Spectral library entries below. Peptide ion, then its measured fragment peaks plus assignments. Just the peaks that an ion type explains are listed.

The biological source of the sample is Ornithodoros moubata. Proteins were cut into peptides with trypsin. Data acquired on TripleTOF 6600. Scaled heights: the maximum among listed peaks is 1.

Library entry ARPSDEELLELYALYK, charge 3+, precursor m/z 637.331
1. m/z: 102.0547 I: 0.06 ion: immonium E
2. m/z: 129.1008 I: 0.06 ion: y1-H2O
3. m/z: 136.0764 I: 0.09 ion: immonium Y
4. m/z: 199.1812 I: 0.06 ion: int(LL-CO)
5. m/z: 215.1358 I: 0.09 ion: int(EL-CO)
6. m/z: 227.1731 I: 0.08 ion: int(LL)
7. m/z: 228.1490 I: 0.06 ion: b2
8. m/z: 243.1288 I: 0.07 ion: int(EL)
9. m/z: 310.1743 I: 0.16 ion: y2
10. m/z: 423.2622 I: 0.11 ion: y3
11. m/z: 449.7137 I: 0.09 ion: b8++
12. m/z: 494.2960 I: 0.16 ion: y4
13. m/z: 656.3057 I: 0.15 ion: b6
14. m/z: 657.3514 I: 0.39 ion: y5
15. m/z: 757.3511 I: 0.12 ion: a7
16. m/z: 770.4440 I: 0.44 ion: y6
17. m/z: 785.3433 I: 0.95 ion: b7
18. m/z: 870.4387 I: 0.06 ion: a8
19. m/z: 881.4811 I: 0.07 ion: y7-H2O
20. m/z: 898.4272 I: 0.55 ion: b8
21. m/z: 899.4753 I: 1.00 ion: y7
22. m/z: 1011.5076 I: 0.15 ion: b9
23. m/z: 1012.5665 I: 0.53 ion: y8
24. m/z: 1140.5457 I: 0.24 ion: b10
Estimated probability: 0.99